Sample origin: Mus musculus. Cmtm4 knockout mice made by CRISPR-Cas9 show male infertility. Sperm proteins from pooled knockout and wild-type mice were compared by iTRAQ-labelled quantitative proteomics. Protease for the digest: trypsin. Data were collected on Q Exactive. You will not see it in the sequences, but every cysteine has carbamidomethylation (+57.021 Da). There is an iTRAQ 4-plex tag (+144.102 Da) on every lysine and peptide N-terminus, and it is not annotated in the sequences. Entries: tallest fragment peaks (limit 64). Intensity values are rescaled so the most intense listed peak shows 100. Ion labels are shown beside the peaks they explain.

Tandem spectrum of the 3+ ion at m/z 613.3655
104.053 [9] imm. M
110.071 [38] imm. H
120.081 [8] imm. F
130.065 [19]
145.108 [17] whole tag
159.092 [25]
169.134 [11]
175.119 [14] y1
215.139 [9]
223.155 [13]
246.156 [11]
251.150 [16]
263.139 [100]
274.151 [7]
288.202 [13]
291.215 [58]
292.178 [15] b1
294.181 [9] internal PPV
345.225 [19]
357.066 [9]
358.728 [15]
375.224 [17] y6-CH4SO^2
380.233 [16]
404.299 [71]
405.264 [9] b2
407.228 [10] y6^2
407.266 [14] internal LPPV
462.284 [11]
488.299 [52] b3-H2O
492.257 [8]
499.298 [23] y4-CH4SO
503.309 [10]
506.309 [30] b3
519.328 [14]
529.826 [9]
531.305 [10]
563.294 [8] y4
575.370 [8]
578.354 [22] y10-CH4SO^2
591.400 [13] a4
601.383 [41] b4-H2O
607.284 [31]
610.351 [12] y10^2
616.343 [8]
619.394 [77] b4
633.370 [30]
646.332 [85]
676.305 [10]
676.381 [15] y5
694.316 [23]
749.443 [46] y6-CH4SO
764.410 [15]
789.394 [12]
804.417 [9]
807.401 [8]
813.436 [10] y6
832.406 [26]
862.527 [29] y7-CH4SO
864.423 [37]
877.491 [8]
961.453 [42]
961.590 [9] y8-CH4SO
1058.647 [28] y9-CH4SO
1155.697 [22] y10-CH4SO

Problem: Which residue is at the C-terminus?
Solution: Arginine (R)

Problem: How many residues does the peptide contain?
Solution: Number of residues: 14.

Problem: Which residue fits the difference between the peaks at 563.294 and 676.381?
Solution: Measured gap 113.087 versus residue mass 113.084: a match to leucine or isoleucine (L/I).

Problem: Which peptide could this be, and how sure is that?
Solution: FLTLPPVLHLQLM[+15.9949]R, 0.99